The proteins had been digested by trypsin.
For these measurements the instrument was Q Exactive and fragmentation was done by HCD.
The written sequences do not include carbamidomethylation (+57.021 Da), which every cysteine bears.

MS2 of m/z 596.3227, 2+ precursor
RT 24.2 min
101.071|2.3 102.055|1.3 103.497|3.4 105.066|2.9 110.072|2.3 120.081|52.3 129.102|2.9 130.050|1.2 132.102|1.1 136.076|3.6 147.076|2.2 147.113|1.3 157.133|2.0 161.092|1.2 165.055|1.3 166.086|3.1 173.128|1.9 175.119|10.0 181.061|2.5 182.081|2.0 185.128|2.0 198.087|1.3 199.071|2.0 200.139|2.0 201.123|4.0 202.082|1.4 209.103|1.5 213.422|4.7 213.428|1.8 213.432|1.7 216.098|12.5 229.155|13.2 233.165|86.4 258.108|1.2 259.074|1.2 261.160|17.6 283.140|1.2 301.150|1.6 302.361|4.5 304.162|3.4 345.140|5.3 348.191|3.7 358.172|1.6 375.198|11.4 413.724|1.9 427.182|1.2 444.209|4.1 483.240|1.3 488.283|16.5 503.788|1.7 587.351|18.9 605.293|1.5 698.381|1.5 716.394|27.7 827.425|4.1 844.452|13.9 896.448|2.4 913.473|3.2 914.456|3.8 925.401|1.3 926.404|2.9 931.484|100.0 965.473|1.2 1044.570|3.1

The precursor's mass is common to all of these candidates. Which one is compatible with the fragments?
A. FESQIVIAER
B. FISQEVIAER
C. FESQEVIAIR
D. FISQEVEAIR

B, sequence FISQEVIAER.

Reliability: 0.99
Fragment assignments: 175.119 = y1; 304.162 = y2; 375.198 = y3; 488.283 = y4; 587.351 = y5; 716.394 = y6; 844.452 = y7; 931.484 = y8; 1044.570 = y9; 261.160 = b2; 348.191 = b3; 605.293 = b5; 358.172 = y3-NH3; 698.381 = y6-H2O; 827.425 = y7-NH3; 413.724 = y7-H2O^2; 913.473 = y8-H2O; 914.456 = y8-NH3; 233.165 = a2; 157.133 = internal IA-CO; 173.128 = internal IS-CO; 185.128 = internal IA; 198.087 = internal SQ-H2O; 201.123 = internal IS; 216.098 = internal SQ; 258.108 = internal QE; 345.140 = internal SQE; 444.209 = internal SQEV; 101.071 = Imm-Q; 102.055 = Imm-E; 120.081 = Imm-F